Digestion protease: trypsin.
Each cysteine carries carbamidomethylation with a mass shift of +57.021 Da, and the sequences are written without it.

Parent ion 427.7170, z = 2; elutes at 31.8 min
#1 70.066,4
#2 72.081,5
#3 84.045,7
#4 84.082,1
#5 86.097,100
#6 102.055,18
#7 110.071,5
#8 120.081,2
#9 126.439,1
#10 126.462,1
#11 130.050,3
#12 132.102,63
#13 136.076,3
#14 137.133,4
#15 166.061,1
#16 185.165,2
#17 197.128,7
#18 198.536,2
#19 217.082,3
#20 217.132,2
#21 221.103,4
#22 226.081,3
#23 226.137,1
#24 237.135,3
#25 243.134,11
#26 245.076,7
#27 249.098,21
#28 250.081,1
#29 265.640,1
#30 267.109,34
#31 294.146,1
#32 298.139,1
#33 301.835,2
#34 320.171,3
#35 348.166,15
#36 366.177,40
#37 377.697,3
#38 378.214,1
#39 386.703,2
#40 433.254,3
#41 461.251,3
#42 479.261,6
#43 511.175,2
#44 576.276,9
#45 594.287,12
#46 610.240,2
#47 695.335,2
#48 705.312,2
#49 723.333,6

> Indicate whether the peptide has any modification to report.
None.

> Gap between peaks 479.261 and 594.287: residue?
Gap of 115.026 observed, consistent with residue mass 115.027 for aspartate (D).

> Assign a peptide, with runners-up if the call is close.
#1 EHVIDEL (0.98)

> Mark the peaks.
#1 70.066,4 [?]
#2 72.081,5 [imm(V)]
#3 84.045,7 [imm(E-H2O)]
#4 84.082,1 [?]
#5 86.097,100 [imm(L/I)]
#6 102.055,18 [a1]
#7 110.071,5 [imm(H)]
#8 120.081,2 [?]
#9 126.439,1 [?]
#10 126.462,1 [?]
#11 130.050,3 [?]
#12 132.102,63 [y1]
#13 136.076,3 [?]
#14 137.133,4 [?]
#15 166.061,1 [?]
#16 185.165,2 [?]
#17 197.128,7 [?]
#18 198.536,2 [?]
#19 217.082,3 [int. DE-CO]
#20 217.132,2 [?]
#21 221.103,4 [?]
#22 226.081,3 [?]
#23 226.137,1 [?]
#24 237.135,3 [int. HV]
#25 243.134,11 [y2-H2O]
#26 245.076,7 [int. DE]
#27 249.098,21 [b2-H2O]
#28 250.081,1 [?]
#29 265.640,1 [?]
#30 267.109,34 [b2]
#31 294.146,1 [?]
#32 298.139,1 [?]
#33 301.835,2 [?]
#34 320.171,3 [?]
#35 348.166,15 [b3-H2O]
#36 366.177,40 [b3]
#37 377.697,3 [?]
#38 378.214,1 [?]
#39 386.703,2 [?]
#40 433.254,3 [?]
#41 461.251,3 [b4-H2O]
#42 479.261,6 [b4]
#43 511.175,2 [?]
#44 576.276,9 [b5-H2O]
#45 594.287,12 [b5]
#46 610.240,2 [?]
#47 695.335,2 [a6]
#48 705.312,2 [?]
#49 723.333,6 [b6]

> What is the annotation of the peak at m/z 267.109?
The ion at m/z 267.109 is b2, corresponding to the first 2 residues (EH), charge 1+.

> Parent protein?
UDP-glucose:glycoprotein glucosyltransferase (SMACR_03536, A0A8S9A3Y6), residues 1496 to 1502.

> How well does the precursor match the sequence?
By calculation the m/z is 427.7164, which means an error of +1.5 ppm.

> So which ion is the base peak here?
m/z 86.097: imm(L/I), the immonium ion of leucine or isoleucine.